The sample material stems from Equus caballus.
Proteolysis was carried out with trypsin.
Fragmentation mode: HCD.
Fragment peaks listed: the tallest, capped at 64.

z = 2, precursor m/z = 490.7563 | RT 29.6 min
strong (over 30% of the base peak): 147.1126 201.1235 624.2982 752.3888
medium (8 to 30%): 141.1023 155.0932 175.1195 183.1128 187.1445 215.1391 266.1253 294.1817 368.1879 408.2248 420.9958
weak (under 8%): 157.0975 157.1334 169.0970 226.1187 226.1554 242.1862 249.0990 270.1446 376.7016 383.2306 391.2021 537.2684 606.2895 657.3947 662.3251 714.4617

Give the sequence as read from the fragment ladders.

Precursor m/z 490.7563 at 2+ works out to 979.498 Da neutral mass.

Starting from water plus a proton (19.018), the y series reads from the C-terminus:
y1 147.1126: +128.0948 = K
y2 294.1817: +147.0691 = F
y3 408.2248: +114.0431 = N
y4 537.2684: +129.0436 = E
y5 624.2982: +87.0298 = S
y6 752.3888: +128.0906 = K
What remains between the final y ion and the whole peptide (MH+)? 228.12 = a mass that would fit D + L/I, or E + V

Partial sequence: [228.12 Da]KSENFK.

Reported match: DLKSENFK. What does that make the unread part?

DL accounts for the 228.12 gap (calc. 228.111).
Peptide mass: 979.497 Da (calculated).

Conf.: 0.99
Annotation: 147.1126 [y1], 201.1235 [a2], 242.1862 [LK internal], 294.1817 [y2], 368.1879 [y6-NH3++], 376.7016 [y6++], 391.2021 [y3-NH3], 408.2248 [y3], 537.2684 [y4], 606.2895 [y5-H2O], 624.2982 [y5], 752.3888 [y6]